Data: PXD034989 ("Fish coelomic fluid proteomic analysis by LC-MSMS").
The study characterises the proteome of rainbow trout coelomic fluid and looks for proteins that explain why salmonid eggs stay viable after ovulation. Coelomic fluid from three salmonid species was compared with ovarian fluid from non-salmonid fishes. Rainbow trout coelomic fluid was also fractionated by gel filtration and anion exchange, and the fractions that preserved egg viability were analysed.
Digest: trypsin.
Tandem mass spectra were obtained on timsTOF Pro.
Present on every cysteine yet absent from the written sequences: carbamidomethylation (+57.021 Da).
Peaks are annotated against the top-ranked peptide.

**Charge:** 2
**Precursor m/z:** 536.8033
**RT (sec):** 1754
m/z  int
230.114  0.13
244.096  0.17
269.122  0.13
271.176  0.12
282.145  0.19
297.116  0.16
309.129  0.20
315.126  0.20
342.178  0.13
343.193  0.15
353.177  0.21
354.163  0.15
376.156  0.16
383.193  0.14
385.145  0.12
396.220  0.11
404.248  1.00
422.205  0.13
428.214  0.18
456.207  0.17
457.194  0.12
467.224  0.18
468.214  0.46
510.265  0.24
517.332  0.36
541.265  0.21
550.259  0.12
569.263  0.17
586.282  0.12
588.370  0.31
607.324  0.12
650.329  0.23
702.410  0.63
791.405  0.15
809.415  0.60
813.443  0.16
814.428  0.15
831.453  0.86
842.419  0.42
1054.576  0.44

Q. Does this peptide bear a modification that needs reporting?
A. Modifications to report: none.

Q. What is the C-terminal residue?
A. K, lysine.

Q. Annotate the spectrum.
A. 404.248 = y4; 517.332 = y5 +I; 588.370 = y6 +A; 702.410 = y7 +N; 831.453 = y8 +E; 813.443 = y8-H2O; 814.428 = y8-NH3; 353.177 = b3-H2O; 354.163 = b3-NH3; 467.224 = b4-H2O; 809.415 = b8-H2O; 343.193 = a3; 297.116 = internal ENA-H2O; 315.126 = internal ENA; 428.214 = internal IENA

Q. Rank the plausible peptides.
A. QIENAITGVK, 0.99

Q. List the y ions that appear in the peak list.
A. y4, y5, y6, y7 and y8.